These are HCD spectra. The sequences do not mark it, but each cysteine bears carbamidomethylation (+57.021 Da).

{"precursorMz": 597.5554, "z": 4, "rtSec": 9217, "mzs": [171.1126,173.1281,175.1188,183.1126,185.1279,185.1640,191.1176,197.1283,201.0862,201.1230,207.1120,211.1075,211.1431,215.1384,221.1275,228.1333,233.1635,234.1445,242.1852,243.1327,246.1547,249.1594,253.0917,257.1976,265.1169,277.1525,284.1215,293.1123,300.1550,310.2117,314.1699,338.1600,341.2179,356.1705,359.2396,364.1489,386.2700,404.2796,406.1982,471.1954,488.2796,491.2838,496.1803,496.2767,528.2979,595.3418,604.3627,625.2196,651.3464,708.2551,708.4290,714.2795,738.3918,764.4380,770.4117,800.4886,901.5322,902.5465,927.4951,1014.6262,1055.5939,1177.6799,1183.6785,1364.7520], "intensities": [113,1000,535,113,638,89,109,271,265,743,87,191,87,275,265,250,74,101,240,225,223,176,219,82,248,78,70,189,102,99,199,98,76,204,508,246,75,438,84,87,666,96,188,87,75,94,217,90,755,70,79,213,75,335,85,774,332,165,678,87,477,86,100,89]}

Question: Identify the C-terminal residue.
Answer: That is arginine (R).

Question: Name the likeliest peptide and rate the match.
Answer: AFHDNEETFLKKYLYEIAR (confidence 99%)

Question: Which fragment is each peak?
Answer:
| m/z | ion |
|---|---|
| 651.3464 | y5 |
| 927.4951 | y7 |
| 488.2796 | y4 |
| 175.1188 | y1 |
| 359.2396 | y3 |
| 1055.5939 | y8 |
| 764.4380 | y6 |
| 246.1547 | y2 |
| 714.2795 | b6 |
| 356.1705 | b3 |
| 314.1699 | internal EIA |
| 496.1803 | internal HDNE |
| 191.1176 | a2 |
| 1183.6785 | y9 |
| 338.1600 | b3-H2O |
| 471.1954 | b4 |
| 406.1982 | internal LYE |
| 528.2979 | y8²⁺ |
| 284.1215 | b5-H2O²⁺ |